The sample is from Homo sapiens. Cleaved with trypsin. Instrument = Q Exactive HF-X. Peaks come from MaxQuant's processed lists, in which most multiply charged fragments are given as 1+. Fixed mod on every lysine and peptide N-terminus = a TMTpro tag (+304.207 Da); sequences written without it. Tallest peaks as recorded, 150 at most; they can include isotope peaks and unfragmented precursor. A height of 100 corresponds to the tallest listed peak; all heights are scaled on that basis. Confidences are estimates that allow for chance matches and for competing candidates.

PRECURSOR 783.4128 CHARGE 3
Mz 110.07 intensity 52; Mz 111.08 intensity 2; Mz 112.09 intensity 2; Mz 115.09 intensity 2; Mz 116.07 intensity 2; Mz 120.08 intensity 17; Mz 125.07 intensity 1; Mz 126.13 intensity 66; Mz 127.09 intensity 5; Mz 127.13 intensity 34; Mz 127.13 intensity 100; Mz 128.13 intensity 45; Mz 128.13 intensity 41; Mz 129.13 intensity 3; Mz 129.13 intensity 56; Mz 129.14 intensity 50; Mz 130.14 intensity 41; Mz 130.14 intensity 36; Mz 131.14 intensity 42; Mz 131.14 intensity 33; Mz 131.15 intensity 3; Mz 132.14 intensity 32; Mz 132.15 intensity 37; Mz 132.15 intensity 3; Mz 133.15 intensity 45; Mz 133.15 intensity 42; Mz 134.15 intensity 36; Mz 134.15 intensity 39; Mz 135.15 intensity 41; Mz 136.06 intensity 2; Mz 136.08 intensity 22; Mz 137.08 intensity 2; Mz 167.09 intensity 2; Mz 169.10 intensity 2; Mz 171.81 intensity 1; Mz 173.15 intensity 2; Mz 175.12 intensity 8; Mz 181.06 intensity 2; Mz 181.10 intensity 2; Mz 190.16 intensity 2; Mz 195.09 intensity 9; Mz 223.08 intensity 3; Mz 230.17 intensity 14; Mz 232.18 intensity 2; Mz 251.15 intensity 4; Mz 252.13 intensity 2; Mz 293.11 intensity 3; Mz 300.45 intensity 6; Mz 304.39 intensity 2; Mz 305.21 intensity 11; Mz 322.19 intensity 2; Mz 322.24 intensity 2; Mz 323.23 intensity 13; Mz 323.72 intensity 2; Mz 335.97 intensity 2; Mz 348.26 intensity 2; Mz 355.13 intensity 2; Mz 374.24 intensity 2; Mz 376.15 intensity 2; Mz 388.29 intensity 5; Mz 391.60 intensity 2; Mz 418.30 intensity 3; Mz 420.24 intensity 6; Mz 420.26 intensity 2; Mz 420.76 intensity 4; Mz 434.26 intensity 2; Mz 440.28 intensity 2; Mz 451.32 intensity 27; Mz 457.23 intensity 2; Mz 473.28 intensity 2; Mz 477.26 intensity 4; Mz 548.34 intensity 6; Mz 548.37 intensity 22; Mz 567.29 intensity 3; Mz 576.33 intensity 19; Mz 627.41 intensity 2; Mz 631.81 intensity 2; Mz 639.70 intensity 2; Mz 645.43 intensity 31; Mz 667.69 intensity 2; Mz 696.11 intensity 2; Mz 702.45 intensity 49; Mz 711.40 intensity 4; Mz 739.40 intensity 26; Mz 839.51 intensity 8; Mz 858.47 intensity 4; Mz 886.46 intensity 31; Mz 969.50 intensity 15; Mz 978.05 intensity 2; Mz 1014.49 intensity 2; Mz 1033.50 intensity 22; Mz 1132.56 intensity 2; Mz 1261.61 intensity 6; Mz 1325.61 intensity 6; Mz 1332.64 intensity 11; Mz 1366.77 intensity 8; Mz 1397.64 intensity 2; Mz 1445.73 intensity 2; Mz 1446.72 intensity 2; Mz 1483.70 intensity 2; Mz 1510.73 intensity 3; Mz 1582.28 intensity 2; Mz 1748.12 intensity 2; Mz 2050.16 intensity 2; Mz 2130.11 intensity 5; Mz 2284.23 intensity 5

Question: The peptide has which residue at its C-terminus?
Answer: Residue: lysine (K).

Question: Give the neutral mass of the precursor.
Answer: Taking the proton mass 1.00728 off the m/z and then multiplying by 3 gives 2347.217 Da.

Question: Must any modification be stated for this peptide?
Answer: Yes, this peptide carries oxidation on M6.

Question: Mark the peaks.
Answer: 451.32 -> y(1) +K; 548.37 -> y(2) +P; 645.43 -> y(3) +P; 702.45 -> y(4) +G; 839.51 -> y(5) +H; 420.26 -> y(5)++; 420.24 -> b(1) +D; 477.26 -> b(2) +G; 576.33 -> b(3) +V; 739.40 -> b(4) +Y; 886.46 -> b(5) +F; 1033.50 -> b(6) +M[+15.9949]; 1325.61 -> b(8) +YE; 627.41 -> y(3)-H2O; 1445.73 -> y(10)-NH3; 969.50 -> b(6)-CH4SO; 1132.56 -> b(7)-CH4SO; 1261.61 -> b(8)-CH4SO; 1332.64 -> b(9)-CH4SO; 548.34 -> a(3); 711.40 -> a(4); 858.47 -> a(5); 167.09 -> internal HG-CO; 195.09 -> internal HG; 251.15 -> internal LH; 252.13 -> internal GPP; 293.11 -> internal YE; 322.19 -> internal ALH; 110.07 -> immonium H; 120.08 -> immonium F; 136.08 -> immonium Y; 305.21 -> tag ion; 126.13 -> reporter; 127.13 -> reporter; 127.13 -> reporter; 128.13 -> reporter; 128.13 -> reporter; 129.13 -> reporter; 129.13 -> reporter; 129.14 -> reporter; 130.14 -> reporter; 130.14 -> reporter; 131.14 -> reporter; 131.14 -> reporter; 131.15 -> reporter; 132.14 -> reporter; 132.15 -> reporter; 132.15 -> reporter; 133.15 -> reporter; 133.15 -> reporter; 134.15 -> reporter; 134.15 -> reporter; 135.15 -> reporter; 111.08 -> immonium H M+1; 137.08 -> immonium Y M+1

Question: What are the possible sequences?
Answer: DGVYFM[+15.9949]YEALHGPPK 0.99